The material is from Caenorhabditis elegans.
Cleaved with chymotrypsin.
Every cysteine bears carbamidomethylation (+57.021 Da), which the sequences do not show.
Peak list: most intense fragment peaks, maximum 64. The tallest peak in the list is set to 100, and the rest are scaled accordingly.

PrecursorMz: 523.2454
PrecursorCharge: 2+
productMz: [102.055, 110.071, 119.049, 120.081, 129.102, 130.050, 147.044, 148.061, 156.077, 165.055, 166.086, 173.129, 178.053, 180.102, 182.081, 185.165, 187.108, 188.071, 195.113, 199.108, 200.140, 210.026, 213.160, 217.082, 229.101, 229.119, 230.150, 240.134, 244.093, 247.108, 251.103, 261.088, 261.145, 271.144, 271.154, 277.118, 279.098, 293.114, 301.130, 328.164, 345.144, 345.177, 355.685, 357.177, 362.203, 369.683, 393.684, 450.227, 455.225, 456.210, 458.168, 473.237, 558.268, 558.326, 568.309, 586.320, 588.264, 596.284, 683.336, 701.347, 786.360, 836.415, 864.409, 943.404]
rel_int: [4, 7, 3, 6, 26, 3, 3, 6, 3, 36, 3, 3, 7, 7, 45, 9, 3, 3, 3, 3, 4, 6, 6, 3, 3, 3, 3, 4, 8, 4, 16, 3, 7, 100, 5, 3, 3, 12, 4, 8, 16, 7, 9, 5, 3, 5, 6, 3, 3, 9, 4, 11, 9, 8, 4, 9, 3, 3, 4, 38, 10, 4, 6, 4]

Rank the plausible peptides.
KTDQIDYY
Confidence: confident, 99%
Other candidates: -

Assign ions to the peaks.
182.081 [y1], 345.144 [y2], 230.150 [b2], 345.177 [b3], 473.237 [b4], 586.320 [b5], 701.347 [b6], 864.409 [b7], 455.225 [b4-H2O], 456.210 [b4-NH3], 568.309 [b5-H2O], 683.336 [b6-H2O], 558.326 [a5], 836.415 [a7], 357.177 [internal-DQI]

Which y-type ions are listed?
y1 and y2.

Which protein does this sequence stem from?
Non-structural maintenance of chromosomes element 4 (nse-4, Q9XTV3), residues 303 to 310.

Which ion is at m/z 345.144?
The ion y2 gives the peak at m/z 345.144; it corresponds to the last 2 residues (YY), charge 1+.